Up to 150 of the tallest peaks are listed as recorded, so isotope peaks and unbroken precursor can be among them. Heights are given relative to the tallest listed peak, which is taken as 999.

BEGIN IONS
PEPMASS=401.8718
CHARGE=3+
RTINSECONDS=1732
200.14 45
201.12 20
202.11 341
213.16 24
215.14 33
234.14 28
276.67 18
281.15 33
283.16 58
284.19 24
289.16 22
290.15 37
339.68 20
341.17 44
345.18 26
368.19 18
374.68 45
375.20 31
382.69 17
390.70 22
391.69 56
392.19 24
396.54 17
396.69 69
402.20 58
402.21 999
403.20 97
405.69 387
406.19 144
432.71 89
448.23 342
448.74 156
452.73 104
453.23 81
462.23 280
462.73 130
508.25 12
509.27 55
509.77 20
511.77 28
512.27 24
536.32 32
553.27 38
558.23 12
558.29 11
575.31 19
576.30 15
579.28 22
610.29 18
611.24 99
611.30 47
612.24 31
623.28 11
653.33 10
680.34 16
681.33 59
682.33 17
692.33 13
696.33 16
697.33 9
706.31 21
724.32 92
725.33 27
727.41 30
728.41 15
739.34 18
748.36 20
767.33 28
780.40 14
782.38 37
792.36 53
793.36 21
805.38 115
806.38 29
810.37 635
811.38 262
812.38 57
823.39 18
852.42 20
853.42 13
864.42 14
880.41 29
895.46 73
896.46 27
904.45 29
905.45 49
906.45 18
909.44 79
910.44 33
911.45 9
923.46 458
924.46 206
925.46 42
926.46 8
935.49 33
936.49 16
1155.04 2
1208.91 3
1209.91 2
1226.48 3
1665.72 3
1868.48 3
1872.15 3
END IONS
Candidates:
  AKTDHGAEIVY - 99%
Mods: none
Elemental formula: C53H82N14O18
Monoisotopic mass: 1202.5932 Da
Precursor error: +0.3 ppm
Explained intensity: 46%
Bond coverage: 7 of 10
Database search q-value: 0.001
From protein: Microtubule-associated protein tau (MAPT, P10636)
Location: 701-711
Species: Homo sapiens
Stretches of unproven order: A1-K2, T3-H5
Peak identities: y2 281.15, b2 200.14, b5 553.27, b6 610.29, b7 681.33, b7 2+ 341.17, b8 810.37, b8 2+ 405.69, b9 923.46, b9 2+ 462.23, b10 2+ 511.77, y5-H2O 576.30, b8-H2O 792.36, b8-H2O 2+ 396.69, b9-H2O 905.45, a7 653.33, a8 782.38, a9 895.46, IV internal 213.16, KTD internal 345.18, b8 2+ iso1 406.19, b9 2+ iso1 462.73, b10 2+ iso1 512.27, b7 iso1 682.33, b8-H2O iso1 793.36, b8 iso1 811.38, b8 iso2 812.38, a9 iso1 896.46, b9-H2O iso1 906.45, b9 iso1 924.46, b9 iso2 925.46, b9 iso3 926.46

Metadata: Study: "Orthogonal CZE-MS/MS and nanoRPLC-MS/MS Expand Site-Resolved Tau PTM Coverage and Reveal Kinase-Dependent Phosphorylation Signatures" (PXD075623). The sample originates from Homo sapiens. Conditions of this sample: material: recombinant tau protein; treatment: GSK3β in vitro phosphorylation; tau isoform: 2N4R. Digestion was done with trypsin. Fragmentation was carried out by HCD, with Orbitrap Exploris 480 as the instrument.